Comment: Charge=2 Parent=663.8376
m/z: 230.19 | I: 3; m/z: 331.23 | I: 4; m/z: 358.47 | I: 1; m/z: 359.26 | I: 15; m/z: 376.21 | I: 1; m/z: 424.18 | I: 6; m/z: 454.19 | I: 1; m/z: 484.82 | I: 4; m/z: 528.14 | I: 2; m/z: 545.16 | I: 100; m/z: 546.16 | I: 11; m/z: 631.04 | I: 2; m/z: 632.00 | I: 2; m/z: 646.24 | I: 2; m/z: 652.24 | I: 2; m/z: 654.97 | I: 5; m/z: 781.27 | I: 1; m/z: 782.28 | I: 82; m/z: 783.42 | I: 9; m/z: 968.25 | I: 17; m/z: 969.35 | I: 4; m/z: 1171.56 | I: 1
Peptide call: [TMT6plex]-EPPNDPC[Carbamidomethyl]LR
Est. probability: 0.90
Formula: C53[13C]4H92N15[15N]O18S
Theoretical neutral mass: 1325.6601 Da
Intensity explained: 92%
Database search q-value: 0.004
From protein: Cytoplasmic FMR1-interacting protein 2 (CYFIP2, Q96F07)
Protein positions: 525-533
Organism: Homo sapiens
Neutral mass: 1325.661 Da
Annotation: 331.23 [a1+] | 359.26 [b1+] | 484.82 [y8++] | 528.14 [y4-NH3+] | 545.16 [y4+] | 546.16 [y4+ 13C] | 654.97 [precursor-H2O++] | 782.28 [b5+] | 783.42 [b5+ 13C] | 968.25 [y8+] | 969.35 [y8+ 13C]

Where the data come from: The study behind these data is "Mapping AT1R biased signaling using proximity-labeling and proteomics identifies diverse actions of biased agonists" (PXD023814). Taxon: Homo sapiens. Sample conditions: material: cells (streptavidin-enriched proximity-labeled proteins); genotype: doxycycline-inducible AT1R-APEX overexpression; extract: biotin-streptavidin enrichment; method: TMT multiplexed labeling, Orbitrap. The protease here was trypsin. Fragmentation mode: CID. Fragment masses are of low resolution, good to about 0.5 m/z.